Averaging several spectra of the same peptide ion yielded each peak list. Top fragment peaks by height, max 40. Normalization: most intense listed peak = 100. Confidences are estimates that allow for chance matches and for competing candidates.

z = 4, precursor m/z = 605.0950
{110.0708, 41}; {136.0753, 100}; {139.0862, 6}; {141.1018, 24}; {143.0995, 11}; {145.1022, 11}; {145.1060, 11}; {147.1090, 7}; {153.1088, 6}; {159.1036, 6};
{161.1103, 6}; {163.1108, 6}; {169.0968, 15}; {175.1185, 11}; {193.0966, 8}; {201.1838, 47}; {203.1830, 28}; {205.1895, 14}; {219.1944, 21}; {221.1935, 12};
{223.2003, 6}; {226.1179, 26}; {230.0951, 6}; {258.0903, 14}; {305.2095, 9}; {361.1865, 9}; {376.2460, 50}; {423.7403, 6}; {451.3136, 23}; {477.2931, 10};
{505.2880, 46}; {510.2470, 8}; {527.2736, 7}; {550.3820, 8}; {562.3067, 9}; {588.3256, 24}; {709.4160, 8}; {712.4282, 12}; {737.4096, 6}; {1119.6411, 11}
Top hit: [iTRAQ8plex]-AETPAGYPC[Carbamidomethyl]IRPIHVK[iTRAQ8plex]
Confidence: very likely
Elemental formula: C95[13C]14H177N29[15N]2O28S
Explained intensity: 61%
Bond coverage: 5 of 15
Protein's organism: Arabidopsis thaliana
Stretches of unproven order: T3-Y7, P8-H14
Marked peaks:
imm H 110.0708
imm Y 136.0753
PA-CO internal 141.1018
PA internal 169.0968
PAG internal 226.1179
PC[Carbamidomethyl]-CO internal 230.0951
PC[Carbamidomethyl] internal 258.0903
cleaved tag 305.2095
b1 376.2460
y1 451.3136
a2 477.2931
b2 505.2880
PC[Carbamidomethyl]IR internal 527.2736
y2 550.3820
b3-H2O 588.3256
y9^2 712.4282
PC[Carbamidomethyl]IRPI internal 737.4096

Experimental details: The sample comes from Arabidopsis thaliana. Spectra were acquired by HCD fragmentation.